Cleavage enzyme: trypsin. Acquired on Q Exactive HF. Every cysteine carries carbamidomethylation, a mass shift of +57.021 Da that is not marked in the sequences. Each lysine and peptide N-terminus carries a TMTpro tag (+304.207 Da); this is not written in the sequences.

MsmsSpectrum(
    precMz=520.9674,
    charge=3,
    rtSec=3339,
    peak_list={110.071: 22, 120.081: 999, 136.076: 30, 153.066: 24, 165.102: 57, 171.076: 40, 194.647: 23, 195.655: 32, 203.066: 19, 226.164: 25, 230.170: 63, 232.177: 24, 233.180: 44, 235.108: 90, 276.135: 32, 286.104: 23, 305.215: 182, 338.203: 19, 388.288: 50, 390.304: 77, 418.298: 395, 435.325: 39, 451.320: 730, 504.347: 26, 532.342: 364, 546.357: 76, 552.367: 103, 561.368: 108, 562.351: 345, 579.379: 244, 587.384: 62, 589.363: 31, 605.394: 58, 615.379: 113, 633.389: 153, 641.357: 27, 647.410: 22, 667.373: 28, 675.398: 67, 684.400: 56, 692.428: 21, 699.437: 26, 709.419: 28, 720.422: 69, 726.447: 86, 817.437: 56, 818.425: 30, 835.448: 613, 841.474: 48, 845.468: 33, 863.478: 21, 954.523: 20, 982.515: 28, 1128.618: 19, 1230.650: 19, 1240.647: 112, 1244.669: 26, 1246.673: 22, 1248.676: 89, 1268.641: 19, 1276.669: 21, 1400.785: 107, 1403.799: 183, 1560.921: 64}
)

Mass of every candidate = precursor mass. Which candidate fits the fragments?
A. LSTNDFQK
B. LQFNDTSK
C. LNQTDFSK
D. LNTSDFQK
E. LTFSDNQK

The answer is LNTSDFQK, option D.

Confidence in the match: 99%
Fragment ions:
ion	m/z
F immonium	120.081
y1	451.320
b5	835.448
b1	418.298
b2	532.342
y2-NH3	562.351
y2	579.379
tag ion	305.215
b3	633.389
b3-H2O	615.379
y2-H2O	561.368
y3	726.447
a1	390.304
b4	720.422
a3	605.394
b5-H2O	817.437
y4	841.474
internal FQ	276.135
b5-NH3	818.425
b6	982.515
y3-NH3	709.419
a2	504.347
y1++	226.164
a4	692.428
a6	954.523
internal SD	203.066